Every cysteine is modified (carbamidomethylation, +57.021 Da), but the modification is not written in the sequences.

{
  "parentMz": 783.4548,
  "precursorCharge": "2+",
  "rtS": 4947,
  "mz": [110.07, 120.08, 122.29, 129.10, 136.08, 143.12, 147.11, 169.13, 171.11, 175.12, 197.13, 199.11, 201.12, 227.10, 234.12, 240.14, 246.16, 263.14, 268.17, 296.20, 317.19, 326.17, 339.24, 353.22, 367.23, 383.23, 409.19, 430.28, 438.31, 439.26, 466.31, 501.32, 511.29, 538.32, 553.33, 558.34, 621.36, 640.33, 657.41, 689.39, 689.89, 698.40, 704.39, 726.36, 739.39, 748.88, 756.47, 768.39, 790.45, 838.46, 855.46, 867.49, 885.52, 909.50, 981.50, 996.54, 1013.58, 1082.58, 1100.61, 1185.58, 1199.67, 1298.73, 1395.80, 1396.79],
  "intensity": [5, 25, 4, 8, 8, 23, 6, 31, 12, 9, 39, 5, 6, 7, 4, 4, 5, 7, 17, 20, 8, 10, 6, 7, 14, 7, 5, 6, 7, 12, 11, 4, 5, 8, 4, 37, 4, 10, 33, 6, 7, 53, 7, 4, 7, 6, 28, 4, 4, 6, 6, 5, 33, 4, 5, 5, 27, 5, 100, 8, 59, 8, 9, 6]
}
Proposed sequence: GLPVVSQEVVGALAAR [high]
Modifications: none
Formula: C69H120N20O21
Monoisotopic mass: 1564.8937 Da
Explained intensity: 76%
Backbone bonds with an ion: 14 of 15
Observed mass: 1564.895 Da
Specificity: one end was not made by the enzyme
Order not shown by the fragments: G1-L2
Peak identities: {"143.12": "a2", "169.13": "internal PV-CO", "171.11": "b2", "175.12": "y1", "197.13": "internal PV", "246.16": "y2", "268.17": "b3", "296.20": "internal PVV", "317.19": "y3", "339.24": "a4", "367.23": "b4", "383.23": "internal PVVS", "430.28": "y4", "438.31": "a5", "466.31": "b5", "501.32": "y5", "511.29": "internal PVVSQ", "553.33": "b6", "558.34": "y6", "640.33": "internal PVVSQE", "657.41": "y7", "689.39": "y14-H2O^2", "689.89": "y14-NH3^2", "698.40": "y14^2", "756.47": "y8", "885.52": "y9", "909.50": "b9", "996.54": "y10-NH3", "1013.58": "y10", "1082.58": "y11-H2O", "1100.61": "y11", "1199.67": "y12", "1298.73": "y13", "1395.80": "y14"}

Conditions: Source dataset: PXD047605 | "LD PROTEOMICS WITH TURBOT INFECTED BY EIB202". Organism(s): Scophthalmus maximus. The sample: material: liver lipid droplets; time: 48 hours post-injection; treatment: PBS injection (control). Peptides were produced with trypsin as the protease. MS2 spectra: HCD, acquired on Q Exactive HF.